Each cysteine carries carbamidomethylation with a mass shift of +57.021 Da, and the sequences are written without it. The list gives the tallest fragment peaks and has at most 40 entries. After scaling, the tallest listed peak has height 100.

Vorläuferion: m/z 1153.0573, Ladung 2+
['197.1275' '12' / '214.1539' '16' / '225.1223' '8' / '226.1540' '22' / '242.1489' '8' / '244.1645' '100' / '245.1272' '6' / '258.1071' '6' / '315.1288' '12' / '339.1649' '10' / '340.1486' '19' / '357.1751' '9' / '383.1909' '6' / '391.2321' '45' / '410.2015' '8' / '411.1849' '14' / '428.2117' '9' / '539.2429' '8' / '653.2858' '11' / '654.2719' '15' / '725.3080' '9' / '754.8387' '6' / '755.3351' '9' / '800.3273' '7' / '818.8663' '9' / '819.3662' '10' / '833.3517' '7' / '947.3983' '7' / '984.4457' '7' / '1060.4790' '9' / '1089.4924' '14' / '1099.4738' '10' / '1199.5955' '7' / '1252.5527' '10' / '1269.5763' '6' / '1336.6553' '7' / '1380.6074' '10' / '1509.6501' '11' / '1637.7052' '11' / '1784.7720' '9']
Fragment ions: 214.15 (a2) | 225.12 (b2-NH3) | 226.15 (y2-H2O) | 242.15 (b2) | 244.16 (y2) | 245.13 (internal FP) | 258.11 (internal QE) | 315.13 (internal DAQ) | 339.16 (b3-H2O) | 340.15 (b3-NH3) | 357.18 (b3) | 391.23 (y3) | 410.20 (b4-H2O) | 411.18 (b4-NH3) | 428.21 (b4) | 539.24 (b5-NH3) | 653.29 (b6-H2O) | 654.27 (b6-NH3) | 725.31 (b7-NH3) | 754.84 (b13-H2O^2) | 755.34 (b13-NH3^2) | 818.87 (b14-H2O^2) | 819.37 (b14-NH3^2) | 1089.49 (b10-NH3) | 1199.60 (y9) | 1252.55 (b11-NH3) | 1269.58 (b11) | 1336.66 (y10) | 1380.61 (b12-NH3) | 1509.65 (b13-NH3) | 1637.71 (b14-NH3) | 1784.77 (b15-NH3)
Proposed sequence: QLDAQDALNHYQEQFIFPK
Assignment confidence: probable, 90%
Share of listed intensity explained: 88% | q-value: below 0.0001 | Protein match: Kynureninase (kynU, A5FMM4) | Protein positions: 12-30 | Observed mass: 2304.100 Da

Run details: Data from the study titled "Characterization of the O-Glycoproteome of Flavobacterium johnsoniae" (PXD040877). Sample organism: Flavobacterium johnsoniae UW101. Cells fractionated into membrane, soluble and culture fluid; SDS-PAGE, 12 gel bands excised, in-gel trypsin digestion; label-free LC-MS/MS on Orbitrap Fusion Lumos. Conditions of this sample: strain: UW101; material: soluble fraction; extract: SDS-PAGE gel bands, trypsin digest. enzyme=trypsin. MS used: Orbitrap Fusion Lumos.